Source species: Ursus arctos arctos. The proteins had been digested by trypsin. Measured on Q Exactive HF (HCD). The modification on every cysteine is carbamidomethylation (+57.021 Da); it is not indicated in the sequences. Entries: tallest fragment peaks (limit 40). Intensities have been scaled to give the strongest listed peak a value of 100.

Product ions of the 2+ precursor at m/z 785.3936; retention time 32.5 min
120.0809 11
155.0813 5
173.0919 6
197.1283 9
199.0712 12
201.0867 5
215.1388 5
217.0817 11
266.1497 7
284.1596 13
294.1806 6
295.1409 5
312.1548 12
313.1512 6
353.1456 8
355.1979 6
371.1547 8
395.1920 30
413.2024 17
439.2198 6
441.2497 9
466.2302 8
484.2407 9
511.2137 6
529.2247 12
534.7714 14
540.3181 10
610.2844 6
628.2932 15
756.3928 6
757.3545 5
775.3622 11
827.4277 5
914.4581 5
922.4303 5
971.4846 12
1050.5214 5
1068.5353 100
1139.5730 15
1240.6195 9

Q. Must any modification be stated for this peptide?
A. No.

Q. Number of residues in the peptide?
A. 15 residues in total.

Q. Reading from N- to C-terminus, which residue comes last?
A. Lysine, K.

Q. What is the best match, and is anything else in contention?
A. ESLTAPGSASEVFFK [0.99]

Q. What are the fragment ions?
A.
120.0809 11 imm(F)
155.0813 5 internal PG
173.0919 6 internal TA
197.1283 9 internal LT-H2O
199.0712 12 b2-H2O+
201.0867 5 ?
215.1388 5 internal LT
217.0817 11 b2+
266.1497 7 ?
284.1596 13 ?
294.1806 6 y2+
295.1409 5 ?
312.1548 12 b3-H2O+
313.1512 6 internal APGS
353.1456 8 ?
355.1979 6 ?
371.1547 8 ?
395.1920 30 ?
413.2024 17 b4-H2O+
439.2198 6 ?
441.2497 9 y3+
466.2302 8 ?
484.2407 9 b5-H2O+
511.2137 6 ?
529.2247 12 internal PGSASE
534.7714 14 y10++
540.3181 10 y4+
610.2844 6 ?
628.2932 15 ?
756.3928 6 y6+
757.3545 5 ?
775.3622 11 ?
827.4277 5 y7+
914.4581 5 y8+
922.4303 5 ?
971.4846 12 y9+
1050.5214 5 y10-H2O+
1068.5353 100 y10+
1139.5730 15 y11+
1240.6195 9 y12+

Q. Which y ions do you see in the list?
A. y2, y3, y4, y6, y7, y8, y9, y10, y11 and y12.